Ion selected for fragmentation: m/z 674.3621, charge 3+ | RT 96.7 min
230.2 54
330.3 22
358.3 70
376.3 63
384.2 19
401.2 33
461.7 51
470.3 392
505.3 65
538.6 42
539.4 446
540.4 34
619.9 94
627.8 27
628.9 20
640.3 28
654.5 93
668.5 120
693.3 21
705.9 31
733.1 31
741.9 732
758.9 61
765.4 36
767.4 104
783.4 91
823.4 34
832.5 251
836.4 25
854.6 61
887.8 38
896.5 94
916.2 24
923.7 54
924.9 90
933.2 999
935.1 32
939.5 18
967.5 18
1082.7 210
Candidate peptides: {"[TMT6plex]-QFYVSLDREDYK[TMT6plex]": 0.99}
PTMs: a TMT 6/10/11-plex tag on the N-terminus and a TMT 6/10/11-plex tag on K12
Precursor mass error: -1.3 ppm
Protein: RNA helicase (PAPYR_2619, A0ABQ8UPS0)
Location: 250-261
Ion assignments:
b10++ 741.9
y2+ 539.4
y5++ 470.3
y11++ 832.5
b7+ 1082.7
b3+ 668.5
b4+ 767.4
b8++ 619.9
y3+ 654.5
y4+ 783.4
b2+ 505.3
y1+ 376.3
y10++ 758.9
b5+ 854.6
y4-H2O+ 765.4
y2+ iso1 540.4
b10-H2O++ 733.1
a3+ 640.3
y8++ 627.8
a1+ 330.3
y5+ 939.5
b6+ 967.5

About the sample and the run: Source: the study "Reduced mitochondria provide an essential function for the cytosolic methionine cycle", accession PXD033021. Sample origin: Paratrimastix pyriformis. Sample conditions: material: cells; tmt channels: differential centrifugation subcellular fractions (LOPIT). The peptides result from digestion with trypsin. These are CID spectra acquired on Orbitrap Fusion. Fragment tolerance: 0.5 m/z.